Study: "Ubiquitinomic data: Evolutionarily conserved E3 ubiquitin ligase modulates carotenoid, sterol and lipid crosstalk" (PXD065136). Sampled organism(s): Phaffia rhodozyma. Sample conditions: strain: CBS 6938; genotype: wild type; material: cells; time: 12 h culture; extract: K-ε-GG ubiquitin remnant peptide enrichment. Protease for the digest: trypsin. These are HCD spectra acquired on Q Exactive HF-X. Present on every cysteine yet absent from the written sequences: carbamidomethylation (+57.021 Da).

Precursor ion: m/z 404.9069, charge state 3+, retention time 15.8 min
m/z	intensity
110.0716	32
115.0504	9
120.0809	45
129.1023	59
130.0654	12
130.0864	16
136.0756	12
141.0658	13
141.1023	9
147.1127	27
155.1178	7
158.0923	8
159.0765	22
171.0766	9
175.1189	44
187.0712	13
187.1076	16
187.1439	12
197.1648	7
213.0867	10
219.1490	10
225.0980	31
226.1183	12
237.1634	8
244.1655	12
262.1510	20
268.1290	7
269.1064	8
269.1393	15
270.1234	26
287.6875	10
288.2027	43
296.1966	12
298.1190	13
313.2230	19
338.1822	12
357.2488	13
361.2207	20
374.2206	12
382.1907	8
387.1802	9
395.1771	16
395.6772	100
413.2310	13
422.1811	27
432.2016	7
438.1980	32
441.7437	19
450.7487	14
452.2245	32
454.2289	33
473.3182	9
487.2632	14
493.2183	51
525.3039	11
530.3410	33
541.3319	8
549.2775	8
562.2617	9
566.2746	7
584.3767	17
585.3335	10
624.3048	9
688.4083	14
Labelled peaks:
- y1-NH3, 158.0923
- y1, 175.1189
- y2, 288.2027
- b3-NH3, 296.1966
- b3, 313.2230
- y7-H2O^2, 441.7437
- y7^2, 450.7487
- b5, 525.3039
- y3, 530.3410
- y5, 688.4083
Sequence: KLAPDGTK[GG]IR, 99%
Calculated monoisotopic mass: 1211.6986 Da; Intensity explained: 18%; Cleavages seen: 5 of 9; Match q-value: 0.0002; Source protein: Alkyl hydroperoxide reductase/peroxiredoxin (A0A0F7SHL4); Taxon: Phaffia rhodozyma; Order not shown by the fragments: K1-A3, P4-D5, G6-T7